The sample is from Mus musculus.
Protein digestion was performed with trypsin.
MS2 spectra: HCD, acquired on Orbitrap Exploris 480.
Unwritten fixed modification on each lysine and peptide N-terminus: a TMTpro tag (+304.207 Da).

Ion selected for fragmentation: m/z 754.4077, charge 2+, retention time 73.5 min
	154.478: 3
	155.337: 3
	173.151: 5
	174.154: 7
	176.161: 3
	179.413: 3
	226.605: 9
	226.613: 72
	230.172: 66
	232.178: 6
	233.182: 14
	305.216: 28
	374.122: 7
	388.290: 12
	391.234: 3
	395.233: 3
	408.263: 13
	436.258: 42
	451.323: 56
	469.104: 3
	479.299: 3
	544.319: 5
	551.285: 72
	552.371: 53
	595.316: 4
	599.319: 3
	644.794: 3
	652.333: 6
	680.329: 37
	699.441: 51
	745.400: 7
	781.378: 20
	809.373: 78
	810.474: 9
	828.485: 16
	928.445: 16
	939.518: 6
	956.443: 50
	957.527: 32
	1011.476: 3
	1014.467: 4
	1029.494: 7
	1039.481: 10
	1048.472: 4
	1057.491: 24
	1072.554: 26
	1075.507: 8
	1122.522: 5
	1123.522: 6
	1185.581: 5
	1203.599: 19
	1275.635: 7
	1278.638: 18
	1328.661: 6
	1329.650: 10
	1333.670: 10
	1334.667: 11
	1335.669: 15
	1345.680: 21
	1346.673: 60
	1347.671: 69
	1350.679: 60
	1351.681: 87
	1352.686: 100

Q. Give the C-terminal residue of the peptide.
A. Lysine (K)

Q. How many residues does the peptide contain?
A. Length: 7 residues.

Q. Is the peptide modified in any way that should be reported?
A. No, nothing to report.

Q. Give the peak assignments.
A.
y1 451.323
y2 552.371
y3 699.441
y4 828.485
y5 957.527
y6 1072.554
b1 436.258
b2 551.285
b3 680.329
b4 809.373
b5 956.443
b6 1057.491
y4-H2O 810.474
y5-H2O 939.518
b6-H2O 1039.481
a1 408.263
a3 652.333
a4 781.378
a5 928.445
a6 1029.494
precursor-H2O²⁺ 745.400
internal DEE 374.122
tag ion 305.216

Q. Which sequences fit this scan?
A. MDEEFTK
Conf.: secure, 99%

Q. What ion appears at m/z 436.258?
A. At m/z 436.258: b1, corresponding to the first residue (M), charge 1+.

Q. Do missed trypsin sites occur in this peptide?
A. None.

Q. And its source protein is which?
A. Eukaryotic translation initiation factor 3 subunit C (Eif3c, Q8R1B4), residues 449 to 455.